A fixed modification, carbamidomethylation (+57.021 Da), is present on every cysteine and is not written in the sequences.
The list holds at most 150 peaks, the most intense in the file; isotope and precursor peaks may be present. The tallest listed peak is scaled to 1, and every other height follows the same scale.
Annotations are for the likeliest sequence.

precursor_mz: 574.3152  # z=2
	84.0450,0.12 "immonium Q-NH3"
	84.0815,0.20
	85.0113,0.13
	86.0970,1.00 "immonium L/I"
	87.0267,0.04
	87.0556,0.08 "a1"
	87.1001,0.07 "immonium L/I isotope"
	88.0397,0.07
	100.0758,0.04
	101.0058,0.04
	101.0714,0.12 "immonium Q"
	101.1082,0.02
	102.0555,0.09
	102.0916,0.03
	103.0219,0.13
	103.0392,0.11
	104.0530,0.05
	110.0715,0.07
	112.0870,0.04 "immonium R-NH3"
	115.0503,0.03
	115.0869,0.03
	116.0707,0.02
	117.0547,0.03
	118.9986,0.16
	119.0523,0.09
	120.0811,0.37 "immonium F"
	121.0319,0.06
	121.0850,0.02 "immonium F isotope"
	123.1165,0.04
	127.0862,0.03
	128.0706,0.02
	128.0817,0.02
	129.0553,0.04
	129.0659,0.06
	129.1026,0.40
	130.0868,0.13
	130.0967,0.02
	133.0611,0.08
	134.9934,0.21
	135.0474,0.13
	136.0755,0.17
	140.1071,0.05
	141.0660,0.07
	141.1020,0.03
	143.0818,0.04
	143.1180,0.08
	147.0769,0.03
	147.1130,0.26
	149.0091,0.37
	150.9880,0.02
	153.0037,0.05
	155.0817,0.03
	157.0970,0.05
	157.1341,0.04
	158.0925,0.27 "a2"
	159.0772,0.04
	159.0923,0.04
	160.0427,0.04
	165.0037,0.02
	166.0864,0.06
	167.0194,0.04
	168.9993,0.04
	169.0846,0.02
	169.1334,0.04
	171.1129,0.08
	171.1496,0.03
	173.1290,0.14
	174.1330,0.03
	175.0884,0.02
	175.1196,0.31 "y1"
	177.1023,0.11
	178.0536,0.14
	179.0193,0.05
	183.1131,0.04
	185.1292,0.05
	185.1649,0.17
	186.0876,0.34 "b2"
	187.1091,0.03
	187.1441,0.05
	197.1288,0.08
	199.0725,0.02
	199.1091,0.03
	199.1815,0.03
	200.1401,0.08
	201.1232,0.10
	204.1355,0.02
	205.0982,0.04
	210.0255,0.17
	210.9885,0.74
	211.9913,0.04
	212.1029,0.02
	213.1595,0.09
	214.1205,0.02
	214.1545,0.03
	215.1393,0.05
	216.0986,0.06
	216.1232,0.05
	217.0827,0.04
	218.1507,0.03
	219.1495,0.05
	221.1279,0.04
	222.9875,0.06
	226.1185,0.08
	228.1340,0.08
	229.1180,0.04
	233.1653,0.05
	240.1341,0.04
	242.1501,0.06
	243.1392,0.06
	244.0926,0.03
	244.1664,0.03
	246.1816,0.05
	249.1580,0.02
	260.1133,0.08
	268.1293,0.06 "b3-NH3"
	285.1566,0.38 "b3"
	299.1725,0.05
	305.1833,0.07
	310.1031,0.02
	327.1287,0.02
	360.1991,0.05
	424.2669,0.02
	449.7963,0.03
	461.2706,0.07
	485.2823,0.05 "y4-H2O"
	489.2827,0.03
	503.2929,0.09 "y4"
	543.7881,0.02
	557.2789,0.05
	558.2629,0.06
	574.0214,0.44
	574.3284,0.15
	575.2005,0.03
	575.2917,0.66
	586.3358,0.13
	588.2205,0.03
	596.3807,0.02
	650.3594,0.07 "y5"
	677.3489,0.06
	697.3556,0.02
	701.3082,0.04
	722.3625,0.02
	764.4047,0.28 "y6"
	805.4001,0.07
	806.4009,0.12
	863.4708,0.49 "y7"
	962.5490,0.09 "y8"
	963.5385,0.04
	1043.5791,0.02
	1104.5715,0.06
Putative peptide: NAVVNFSLQR (prob. 99%)
Mods: none
Formula: C50H82N16O15
Monoisotopic mass: 1146.6146 Da
Intensity explained: 30%
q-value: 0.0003
Protein: Ribosome biogenesis protein TSR1 (TSR1, Q07381)
Protein's organism: Saccharomyces cerevisiae
Neutral mass: 1146.616 Da

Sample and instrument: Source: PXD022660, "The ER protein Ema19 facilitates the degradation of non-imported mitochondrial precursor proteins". The study's record names Chlamydomonas reinhardtii and Saccharomyces cerevisiae. Sample details: material: cell lysate; medium: full medium with 2% glucose; extract: GFP-Trap co-immunoprecipitation, on-bead tryptic digest. Enzymatic digestion was performed using trypsin. Spectrometer: Q Exactive HF. Note that fragments of known charge are reported as if singly charged.